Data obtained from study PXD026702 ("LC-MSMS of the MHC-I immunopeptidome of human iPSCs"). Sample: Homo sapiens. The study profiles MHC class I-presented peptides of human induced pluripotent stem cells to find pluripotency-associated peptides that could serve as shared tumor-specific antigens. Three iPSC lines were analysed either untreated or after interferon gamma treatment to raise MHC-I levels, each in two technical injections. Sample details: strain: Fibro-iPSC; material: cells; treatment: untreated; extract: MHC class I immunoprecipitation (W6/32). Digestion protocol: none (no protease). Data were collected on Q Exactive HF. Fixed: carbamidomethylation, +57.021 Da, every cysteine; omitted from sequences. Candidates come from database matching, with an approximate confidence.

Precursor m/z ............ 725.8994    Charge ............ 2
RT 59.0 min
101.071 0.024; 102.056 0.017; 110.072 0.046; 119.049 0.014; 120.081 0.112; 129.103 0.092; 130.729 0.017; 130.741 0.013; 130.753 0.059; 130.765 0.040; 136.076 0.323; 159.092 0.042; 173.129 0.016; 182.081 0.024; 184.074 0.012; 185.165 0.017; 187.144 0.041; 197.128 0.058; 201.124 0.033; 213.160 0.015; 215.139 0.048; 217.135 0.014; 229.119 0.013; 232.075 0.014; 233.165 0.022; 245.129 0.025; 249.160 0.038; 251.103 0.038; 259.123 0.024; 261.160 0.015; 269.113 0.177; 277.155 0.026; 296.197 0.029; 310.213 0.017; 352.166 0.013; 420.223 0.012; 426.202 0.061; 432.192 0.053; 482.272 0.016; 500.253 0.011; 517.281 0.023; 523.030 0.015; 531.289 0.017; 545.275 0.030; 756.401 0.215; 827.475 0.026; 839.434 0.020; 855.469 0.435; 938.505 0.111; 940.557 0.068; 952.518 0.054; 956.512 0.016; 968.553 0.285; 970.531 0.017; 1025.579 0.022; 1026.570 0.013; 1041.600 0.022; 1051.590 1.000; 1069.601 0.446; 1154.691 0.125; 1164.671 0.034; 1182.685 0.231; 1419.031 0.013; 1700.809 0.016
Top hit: LVRGGGSEVITIYS, 90%
Modifications: none
Elemental formula: C64H107N17O21
Explained intensity: 76%
Bonds covered: 6 of 13
Observed mass: 1449.784 Da
Peak assignments:
101.071 0.024 = unassigned; 102.056 0.017 = immonium E; 110.072 0.046 = unassigned; 119.049 0.014 = unassigned; 120.081 0.112 = unassigned; 129.103 0.092 = unassigned; 130.729 0.017 = unassigned; 130.741 0.013 = unassigned; 130.753 0.059 = unassigned; 130.765 0.040 = unassigned; 136.076 0.323 = immonium Y; 159.092 0.042 = unassigned; 173.129 0.016 = unassigned; 182.081 0.024 = unassigned; 184.074 0.012 = unassigned; 185.165 0.017 = a2; 187.144 0.041 = int IT-CO; 197.128 0.058 = int IT-H2O; 201.124 0.033 = int EV-CO; 213.160 0.015 = b2; 215.139 0.048 = int IT; 217.135 0.014 = unassigned; 229.119 0.013 = int EV; 232.075 0.014 = unassigned; 233.165 0.022 = unassigned; 245.129 0.025 = unassigned; 249.160 0.038 = int IY-CO; 251.103 0.038 = y2-H2O; 259.123 0.024 = unassigned; 261.160 0.015 = unassigned; 269.113 0.177 = y2; 277.155 0.026 = int IY; 296.197 0.029 = unassigned; 310.213 0.017 = unassigned; 352.166 0.013 = unassigned; 420.223 0.012 = unassigned; 426.202 0.061 = unassigned; 432.192 0.053 = unassigned; 482.272 0.016 = unassigned; 500.253 0.011 = unassigned; 517.281 0.023 = unassigned; 523.030 0.015 = unassigned; 531.289 0.017 = unassigned; 545.275 0.030 = unassigned; 756.401 0.215 = b8; 827.475 0.026 = a9; 839.434 0.020 = unassigned; 855.469 0.435 = b9; 938.505 0.111 = unassigned; 940.557 0.068 = a10; 952.518 0.054 = unassigned; 956.512 0.016 = unassigned; 968.553 0.285 = b10; 970.531 0.017 = unassigned; 1025.579 0.022 = unassigned; 1026.570 0.013 = unassigned; 1041.600 0.022 = a11; 1051.590 1.000 = b11-H2O; 1069.601 0.446 = b11; 1154.691 0.125 = a12; 1164.671 0.034 = b12-H2O; 1182.685 0.231 = b12; 1419.031 0.013 = unassigned; 1700.809 0.016 = unassigned